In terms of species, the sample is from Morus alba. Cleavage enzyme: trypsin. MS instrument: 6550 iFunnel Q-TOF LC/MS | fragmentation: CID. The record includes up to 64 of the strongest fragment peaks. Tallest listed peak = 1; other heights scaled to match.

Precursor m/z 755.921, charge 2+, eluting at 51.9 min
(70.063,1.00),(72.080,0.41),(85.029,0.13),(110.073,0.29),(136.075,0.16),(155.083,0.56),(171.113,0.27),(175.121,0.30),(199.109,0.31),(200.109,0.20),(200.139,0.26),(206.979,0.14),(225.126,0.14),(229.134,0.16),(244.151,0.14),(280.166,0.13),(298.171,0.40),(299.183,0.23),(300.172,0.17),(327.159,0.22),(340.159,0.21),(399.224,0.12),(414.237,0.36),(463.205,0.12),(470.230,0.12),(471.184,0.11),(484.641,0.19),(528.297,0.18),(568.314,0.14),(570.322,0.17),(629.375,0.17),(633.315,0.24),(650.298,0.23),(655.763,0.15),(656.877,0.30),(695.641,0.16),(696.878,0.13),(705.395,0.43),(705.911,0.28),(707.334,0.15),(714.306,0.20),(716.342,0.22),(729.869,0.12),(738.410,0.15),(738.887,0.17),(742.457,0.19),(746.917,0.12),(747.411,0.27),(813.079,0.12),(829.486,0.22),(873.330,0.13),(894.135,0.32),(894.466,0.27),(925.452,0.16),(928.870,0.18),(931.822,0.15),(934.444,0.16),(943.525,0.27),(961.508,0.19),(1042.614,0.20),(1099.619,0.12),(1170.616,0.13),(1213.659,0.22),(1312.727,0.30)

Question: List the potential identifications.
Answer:
1. TPVGGGVNSLNVQLR: 99%

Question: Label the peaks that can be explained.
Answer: 175.121 [y1], 629.375 [y5], 742.457 [y6], 829.486 [y7], 943.525 [y8], 1042.614 [y9], 1099.619 [y10], 1213.659 [y12], 1312.727 [y13], 656.877 [y13++], 705.395 [y14++], 199.109 [b2], 298.171 [b3], 568.314 [b7], 570.322 [y11-NH3++], 696.878 [y14-NH3++], 280.166 [b3-H2O], 171.113 [a2], 746.917 [precursor-H2O++], 747.411 [precursor-NH3++], 414.237 [int(VNSL)], 70.063 [imm P], 72.080 [imm V]

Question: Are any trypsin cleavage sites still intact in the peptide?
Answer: No, none.

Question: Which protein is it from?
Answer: Isocitrate dehydrogenase [NAD] regulatory subunit 1 (L484_006591, W9S8T8, Morus notabilis), residues 101 to 115.

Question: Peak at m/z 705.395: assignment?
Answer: m/z 705.395 is y14++: the last 14 residues (PVGGGVNSLNVQLR), charge 2+.